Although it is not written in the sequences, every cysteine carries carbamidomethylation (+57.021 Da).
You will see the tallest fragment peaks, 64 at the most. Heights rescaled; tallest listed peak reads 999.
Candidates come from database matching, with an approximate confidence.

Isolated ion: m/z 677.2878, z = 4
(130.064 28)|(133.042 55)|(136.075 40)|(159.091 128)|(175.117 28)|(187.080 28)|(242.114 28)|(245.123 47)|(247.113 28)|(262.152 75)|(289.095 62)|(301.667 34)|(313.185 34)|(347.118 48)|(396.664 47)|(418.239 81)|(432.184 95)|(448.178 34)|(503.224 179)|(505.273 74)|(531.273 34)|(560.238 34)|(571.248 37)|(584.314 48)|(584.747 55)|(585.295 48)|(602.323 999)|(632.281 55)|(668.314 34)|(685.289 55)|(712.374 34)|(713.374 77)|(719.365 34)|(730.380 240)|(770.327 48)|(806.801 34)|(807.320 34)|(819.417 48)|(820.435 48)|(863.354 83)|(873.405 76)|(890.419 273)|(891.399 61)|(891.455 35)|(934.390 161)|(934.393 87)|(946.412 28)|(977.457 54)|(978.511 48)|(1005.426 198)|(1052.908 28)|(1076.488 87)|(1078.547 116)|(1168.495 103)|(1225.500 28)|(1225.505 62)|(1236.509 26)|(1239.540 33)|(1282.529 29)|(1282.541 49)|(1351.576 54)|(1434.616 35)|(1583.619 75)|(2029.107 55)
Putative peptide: AAHSHQCAAAYGGSTCWCQPSGVSR (99%)
Calculated monoisotopic mass: 2705.1282 Da
Precursor error: -2.2 ppm
Backbone bonds with an ion: 19 of 24
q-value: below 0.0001
Peak annotations: y1 (175.117); y2 (262.152); y4 (418.239); y5 (505.273); y6 (602.323); y6++ (301.667); y7 (730.380); y8 (890.419); y9 (1076.488); y10 (1236.509); y23++ (1282.529); b6 (632.281); b7++ (396.664); b8 (863.354); b8++ (432.184); b9 (934.393); b10 (1005.426); b10++ (503.224); b11 (1168.495); b11++ (584.747); b12 (1225.505); b13 (1282.541); b14++ (685.289); b19++ (1052.908); y2-NH3 (245.123); y6-H2O (584.314); y6-NH3 (585.295); y7-H2O (712.374); y8-NH3 (873.405); b14-H2O (1351.576); b16-NH3++ (807.320); PSG internal (242.114); QC internal (289.095); CW internal (347.118); immonium C(cam) (133.042); immonium Y (136.075); immonium W (159.091)

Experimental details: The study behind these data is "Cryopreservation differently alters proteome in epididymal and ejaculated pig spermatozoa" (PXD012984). Source organism: Sus scrofa domesticus. The sample: material: spermatozoa. Digestion protease: trypsin. The measurements were made on TripleTOF 5600.